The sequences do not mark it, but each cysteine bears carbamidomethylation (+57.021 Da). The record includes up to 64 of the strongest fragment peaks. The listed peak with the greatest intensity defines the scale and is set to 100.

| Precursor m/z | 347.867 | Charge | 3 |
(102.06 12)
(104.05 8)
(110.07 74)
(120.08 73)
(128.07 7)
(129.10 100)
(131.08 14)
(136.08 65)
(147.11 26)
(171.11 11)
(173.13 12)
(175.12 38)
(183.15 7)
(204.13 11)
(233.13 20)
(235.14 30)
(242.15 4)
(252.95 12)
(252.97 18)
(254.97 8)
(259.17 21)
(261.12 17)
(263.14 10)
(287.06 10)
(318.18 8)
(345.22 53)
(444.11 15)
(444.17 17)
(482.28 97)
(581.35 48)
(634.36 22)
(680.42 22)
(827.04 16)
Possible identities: {"TPYVVHGLR": 0.99}
Modified residues: none
Chemical formula: C48H76N14O12
Calculated mass: 1040.5767 Da
Matched intensity: 54%
Bond coverage: 5 of 8
From protein: N-acetylmuramic acid 6-phosphate etherase (yfeU, A0A0B7GWM3)
Position in protein: 145-153
Residues the ladder does not order: T1-Y3, G7-L8
Fragment ions: 110.07: imm(H), 136.08: imm(Y), 171.11: a2+, 175.12: y1+, 233.13: int PY-CO, 235.14: int YV-CO, 261.12: int PY, 263.14: int YV, 345.22: y3+, 482.28: y4+, 581.35: y5+, 680.42: y6+

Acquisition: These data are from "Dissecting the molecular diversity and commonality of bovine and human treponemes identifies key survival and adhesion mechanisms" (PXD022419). Conditions of this sample: material: cell pellet. Digestion enzyme: trypsin. Measurements were performed with Q Exactive as the instrument.